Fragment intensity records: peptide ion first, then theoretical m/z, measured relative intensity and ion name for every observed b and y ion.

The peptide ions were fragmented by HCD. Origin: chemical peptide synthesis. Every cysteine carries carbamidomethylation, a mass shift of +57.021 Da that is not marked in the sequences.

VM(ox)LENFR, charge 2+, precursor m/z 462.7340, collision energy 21
175.119 (2%) [y_1]
247.111 (50%) [b_2]
322.187 (2%) [y_2]
360.195 (6%) [b_3]
413.200 (32%) [y_6²⁺]
436.230 (7%) [y_3]
489.238 (2%) [b_4]
565.273 (20%) [y_4]
678.357 (100%) [y_5]
825.392 (14%) [y_6]

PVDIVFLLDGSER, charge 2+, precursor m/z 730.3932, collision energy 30
175.119 (10%) [y_1]
197.128 (24%) [b_2]
312.155 (85%) [b_3]
391.194 (3%) [y_3]
425.239 (57%) [b_4]
448.215 (46%) [y_4]
524.308 (25%) [b_5]
563.242 (42%) [y_5]
671.376 (15%) [b_6]
676.326 (41%) [y_6]
784.460 (7%) [b_7]
789.410 (35%) [y_7]
936.479 (100%) [y_8]
1035.547 (58%) [y_9]
1148.631 (10%) [y_10]
1263.658 (41%) [y_11]
1362.726 (6%) [y_12]

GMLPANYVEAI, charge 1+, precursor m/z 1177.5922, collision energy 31
189.069 (17%) [b_2]
203.139 (7%) [y_2]
302.153 (38%) [b_3]
399.206 (10%) [b_4]
470.243 (10%) [b_5]
584.286 (17%) [b_6]
747.349 (83%) [b_7]
846.418 (38%) [b_8]
876.446 (100%) [y_8]
975.460 (21%) [b_9]
989.530 (14%) [y_9]
1046.498 (14%) [b_10]

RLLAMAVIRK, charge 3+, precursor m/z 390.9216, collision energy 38
147.113 (45%) [y_1]
258.187 (4%) [y_4²⁺]
270.192 (23%) [b_2]
303.214 (9%) [y_2]
383.277 (45%) [b_3]
416.298 (45%) [y_3]
454.314 (100%) [b_4]
515.366 (39%) [y_4]
585.354 (30%) [b_5]
586.404 (48%) [y_5]
656.391 (11%) [b_6]
717.444 (8%) [y_6]

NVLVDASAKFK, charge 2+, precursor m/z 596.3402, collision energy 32
147.113 (3%) [y_1]
214.119 (100%) [b_2]
294.181 (8%) [y_2]
327.203 (52%) [b_3]
383.708 (1%) [y_7²⁺]
422.276 (10%) [y_3]
426.271 (4%) [b_4]
433.243 (4%) [y_8²⁺]
489.785 (16%) [y_9²⁺]
493.313 (6%) [y_4]
539.319 (3%) [y_10²⁺]
580.345 (10%) [y_5]
651.382 (21%) [y_6]
766.409 (58%) [y_7]
865.478 (61%) [y_8]
978.562 (76%) [y_9]

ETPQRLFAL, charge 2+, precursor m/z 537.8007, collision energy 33
132.102 (25%) [y_1]
203.139 (21%) [y_2]
231.098 (11%) [b_2]
350.207 (2%) [y_3]
422.756 (73%) [y_7²⁺]
612.310 (4%) [b_5]
619.393 (13%) [y_5]
725.394 (5%) [b_6]
747.451 (17%) [y_6]
844.504 (100%) [y_7]
872.462 (7%) [b_7]
943.500 (5%) [b_8]

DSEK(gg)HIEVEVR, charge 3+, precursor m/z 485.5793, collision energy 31
175.119 (19%) [y_1]
203.066 (21%) [b_2]
251.653 (6%) [y_4²⁺]
274.187 (57%) [y_2]
372.716 (7%) [y_6²⁺]
403.230 (34%) [y_3]
441.246 (43%) [y_7²⁺]
502.298 (69%) [y_4]
562.315 (49%) [y_8²⁺]
626.836 (35%) [y_9²⁺]
631.341 (100%) [y_5]
670.352 (25%) [y_10²⁺]
711.306 (18%) [b_5]
744.425 (46%) [y_6]
881.484 (40%) [y_7]

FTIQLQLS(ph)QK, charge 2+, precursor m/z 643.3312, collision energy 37
147.113 (96%) [y_1]
249.123 (100%) [b_2]
275.171 (20%) [y_2]
442.170 (22%) [y_3]
490.266 (24%) [b_4]
796.396 (27%) [y_6]